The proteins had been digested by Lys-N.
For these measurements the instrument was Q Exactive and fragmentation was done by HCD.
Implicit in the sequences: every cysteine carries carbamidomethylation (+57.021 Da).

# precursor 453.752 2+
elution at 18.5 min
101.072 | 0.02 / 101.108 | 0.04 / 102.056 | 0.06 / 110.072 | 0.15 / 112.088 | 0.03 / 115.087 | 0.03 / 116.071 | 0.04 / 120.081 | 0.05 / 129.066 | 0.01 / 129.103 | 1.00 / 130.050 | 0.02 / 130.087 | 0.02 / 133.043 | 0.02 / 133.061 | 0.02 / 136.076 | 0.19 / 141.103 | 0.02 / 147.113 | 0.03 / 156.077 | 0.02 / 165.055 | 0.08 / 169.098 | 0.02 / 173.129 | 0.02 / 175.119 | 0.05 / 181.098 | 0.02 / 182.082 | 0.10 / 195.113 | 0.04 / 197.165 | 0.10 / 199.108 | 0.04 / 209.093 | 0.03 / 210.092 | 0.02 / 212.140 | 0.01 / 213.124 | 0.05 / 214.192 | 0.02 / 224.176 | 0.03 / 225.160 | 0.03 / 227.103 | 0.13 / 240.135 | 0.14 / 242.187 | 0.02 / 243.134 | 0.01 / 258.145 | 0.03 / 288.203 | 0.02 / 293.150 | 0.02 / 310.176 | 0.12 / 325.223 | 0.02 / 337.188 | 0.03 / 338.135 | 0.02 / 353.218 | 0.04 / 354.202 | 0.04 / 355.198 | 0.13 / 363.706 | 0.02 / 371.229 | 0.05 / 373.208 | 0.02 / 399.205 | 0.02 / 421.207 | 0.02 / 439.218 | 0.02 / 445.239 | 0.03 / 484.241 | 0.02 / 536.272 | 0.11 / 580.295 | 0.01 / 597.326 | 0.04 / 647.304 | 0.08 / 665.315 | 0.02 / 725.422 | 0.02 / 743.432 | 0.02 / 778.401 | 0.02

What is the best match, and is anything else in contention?
KIEPEKY
Reliability: high, 99%

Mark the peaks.
a1	101.11
immonium E	102.06
immonium Y	136.08
y1	182.08
a2	214.19
b2-H2O	224.18
b2-NH3	225.16
b2	242.19
y2-NH3	293.15
y2	310.18
int(PEK-H2O)	337.19
b3-H2O	353.22
b3-NH3	354.20
int(PEK)	355.20
b3	371.23
y3-H2O	421.21
y3	439.22
p-NH3^2+	445.24
int(EPEK)	484.24
y4	536.27
b5-NH3	580.30
b5	597.33
y5-H2O	647.30
y5	665.32
b6	725.42
y6	778.40

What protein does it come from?
Histidine kinase/HSP90-like ATPase domain-containing protein (BOX15_Mlig026879g2, A0A267DKT5), residues 474 to 480; number of other genes with the same peptide: 2.

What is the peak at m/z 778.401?
The ion y6 accounts for m/z 778.401: the last 6 residues (IEPEKY), charge 1+.

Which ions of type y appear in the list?
y1, y2, y3, y4, y5 and y6.

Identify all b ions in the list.
b2, b3, b5 and b6.